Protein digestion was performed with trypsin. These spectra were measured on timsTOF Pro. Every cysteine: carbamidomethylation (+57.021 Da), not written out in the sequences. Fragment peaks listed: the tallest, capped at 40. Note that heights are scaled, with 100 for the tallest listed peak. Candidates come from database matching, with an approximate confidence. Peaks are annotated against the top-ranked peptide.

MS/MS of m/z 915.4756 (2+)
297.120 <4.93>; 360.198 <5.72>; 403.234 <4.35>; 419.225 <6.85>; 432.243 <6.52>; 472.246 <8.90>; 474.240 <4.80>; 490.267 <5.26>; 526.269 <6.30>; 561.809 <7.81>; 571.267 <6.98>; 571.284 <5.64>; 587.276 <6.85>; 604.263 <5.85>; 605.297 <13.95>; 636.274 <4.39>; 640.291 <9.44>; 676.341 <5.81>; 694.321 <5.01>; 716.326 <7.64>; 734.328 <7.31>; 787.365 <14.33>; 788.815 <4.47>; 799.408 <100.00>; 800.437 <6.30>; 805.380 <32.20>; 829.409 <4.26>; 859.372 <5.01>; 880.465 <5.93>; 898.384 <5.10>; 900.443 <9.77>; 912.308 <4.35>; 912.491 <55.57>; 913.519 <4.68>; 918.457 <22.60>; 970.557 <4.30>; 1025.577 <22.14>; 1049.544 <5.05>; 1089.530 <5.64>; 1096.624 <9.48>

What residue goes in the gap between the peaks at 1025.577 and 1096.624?
Gap: 71.047 | Match: alanine (A) | Residue mass: 71.037

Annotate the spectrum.
ion	m/z
y7	799.408
y8	912.491
b8	805.380
b9	918.457
y9	1025.577
b8-H2O	787.365
b6	605.297
b9-H2O	900.443
y10	1096.624
b7-H2O	716.326
b7	734.328
b4	419.225
b6-H2O	587.276
y3	360.198
b5	490.267
y4	474.240
int LFAA	403.234

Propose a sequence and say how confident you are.
1. SLFAADEALLPDLNNAR	almost certain, 99%

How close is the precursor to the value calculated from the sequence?
The calculated m/z equals 915.4732; accordingly, the error equals +2.6 ppm.

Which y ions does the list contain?
y3, y4, y7, y8, y9 and y10.